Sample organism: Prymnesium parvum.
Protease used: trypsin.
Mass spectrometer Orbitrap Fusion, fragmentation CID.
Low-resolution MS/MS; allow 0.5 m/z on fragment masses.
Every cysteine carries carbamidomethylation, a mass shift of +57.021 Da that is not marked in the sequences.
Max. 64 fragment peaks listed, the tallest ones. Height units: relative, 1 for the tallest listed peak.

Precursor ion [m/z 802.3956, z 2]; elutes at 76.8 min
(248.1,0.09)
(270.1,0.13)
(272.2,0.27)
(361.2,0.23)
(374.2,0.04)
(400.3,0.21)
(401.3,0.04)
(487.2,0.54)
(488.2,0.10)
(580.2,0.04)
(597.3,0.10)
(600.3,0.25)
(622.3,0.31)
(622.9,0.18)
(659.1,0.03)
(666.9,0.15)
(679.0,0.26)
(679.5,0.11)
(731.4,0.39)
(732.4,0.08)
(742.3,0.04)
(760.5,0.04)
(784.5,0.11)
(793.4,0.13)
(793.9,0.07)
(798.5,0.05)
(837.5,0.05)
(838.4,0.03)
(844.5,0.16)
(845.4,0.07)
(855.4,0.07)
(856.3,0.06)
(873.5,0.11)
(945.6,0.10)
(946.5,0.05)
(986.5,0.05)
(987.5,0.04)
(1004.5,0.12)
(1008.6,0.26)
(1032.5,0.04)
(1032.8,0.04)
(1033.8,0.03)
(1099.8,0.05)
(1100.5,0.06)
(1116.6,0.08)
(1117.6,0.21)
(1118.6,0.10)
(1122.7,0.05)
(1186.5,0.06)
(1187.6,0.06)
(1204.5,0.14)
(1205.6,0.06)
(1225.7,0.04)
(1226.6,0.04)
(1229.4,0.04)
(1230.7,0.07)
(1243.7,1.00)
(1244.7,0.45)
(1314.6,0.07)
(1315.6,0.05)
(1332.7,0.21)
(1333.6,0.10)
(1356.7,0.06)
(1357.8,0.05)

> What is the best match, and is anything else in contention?
SCLPNSTIMLSQPR, very strong

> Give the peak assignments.
248.1 -> b(2); 272.2 -> y(2); 361.2 -> b(3); 400.3 -> y(3); 401.3 -> y(3) 13C; 487.2 -> y(4); 488.2 -> y(4) 13C; 600.3 -> y(5); 622.3 -> y(11)++; 679.0 -> y(12)++; 731.4 -> y(6); 742.3 -> b(7)-H2O; 760.5 -> b(7); 793.4 -> p-H2O++; 844.5 -> y(7); 845.4 -> y(7) 13C; 855.4 -> b(8)-H2O; 873.5 -> b(8); 945.6 -> y(8); 946.5 -> y(8) 13C; 986.5 -> b(9)-H2O; 1004.5 -> b(9); 1032.5 -> y(9); 1100.5 -> b(10)-NH3; 1117.6 -> b(10); 1118.6 -> b(10) 13C; 1186.5 -> b(11)-H2O; 1187.6 -> b(11)-NH3; 1204.5 -> b(11); 1205.6 -> b(11) 13C; 1225.7 -> y(11)-H2O; 1226.6 -> y(11)-NH3; 1243.7 -> y(11); 1244.7 -> y(11) 13C; 1314.6 -> b(12)-H2O; 1332.7 -> b(12); 1333.6 -> b(12) 13C; 1356.7 -> y(12); 1357.8 -> y(12) 13C

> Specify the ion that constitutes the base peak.
The ion y(11) accounts for m/z 1243.7: the last 11 residues (PNSTIMLSQPR), charge 1+.